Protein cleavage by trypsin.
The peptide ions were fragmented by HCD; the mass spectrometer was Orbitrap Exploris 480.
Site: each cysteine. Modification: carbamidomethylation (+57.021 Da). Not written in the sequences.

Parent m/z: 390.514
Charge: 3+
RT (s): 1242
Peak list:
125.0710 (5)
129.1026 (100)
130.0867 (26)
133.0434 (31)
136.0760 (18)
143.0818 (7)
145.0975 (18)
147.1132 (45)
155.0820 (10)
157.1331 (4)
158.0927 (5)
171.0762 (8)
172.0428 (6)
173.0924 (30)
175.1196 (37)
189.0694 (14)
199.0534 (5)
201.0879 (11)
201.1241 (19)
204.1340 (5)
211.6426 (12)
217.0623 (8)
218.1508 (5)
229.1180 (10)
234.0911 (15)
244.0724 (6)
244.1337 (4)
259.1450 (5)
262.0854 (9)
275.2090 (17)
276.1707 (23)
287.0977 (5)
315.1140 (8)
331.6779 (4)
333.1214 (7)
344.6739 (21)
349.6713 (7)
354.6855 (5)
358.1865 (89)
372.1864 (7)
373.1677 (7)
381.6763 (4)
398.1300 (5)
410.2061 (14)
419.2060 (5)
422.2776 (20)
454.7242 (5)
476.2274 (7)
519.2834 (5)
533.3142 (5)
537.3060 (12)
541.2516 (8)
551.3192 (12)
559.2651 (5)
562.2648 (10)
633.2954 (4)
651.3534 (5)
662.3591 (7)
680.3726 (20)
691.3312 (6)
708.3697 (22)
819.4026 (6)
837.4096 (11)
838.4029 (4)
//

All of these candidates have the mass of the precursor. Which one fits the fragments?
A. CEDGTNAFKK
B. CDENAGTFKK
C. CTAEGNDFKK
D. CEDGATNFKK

C

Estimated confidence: 99%
Fragment annotation: 147.1132 [y1], 275.2090 [y2], 422.2776 [y3], 211.6426 [y3++], 537.3060 [y4], 651.3534 [y5], 708.3697 [y6], 354.6855 [y6++], 837.4096 [y7], 419.2060 [y7++], 454.7242 [y8++], 262.0854 [b2], 333.1214 [b3], 129.1026 [y1-H2O], 130.0867 [y1-NH3], 519.2834 [y4-H2O], 691.3312 [y6-NH3], 819.4026 [y7-H2O], 410.2061 [y7-H2O++], 244.0724 [b2-H2O], 315.1140 [b3-H2O], 133.0434 [a1], 234.0911 [a2], 287.0977 [int(GND)]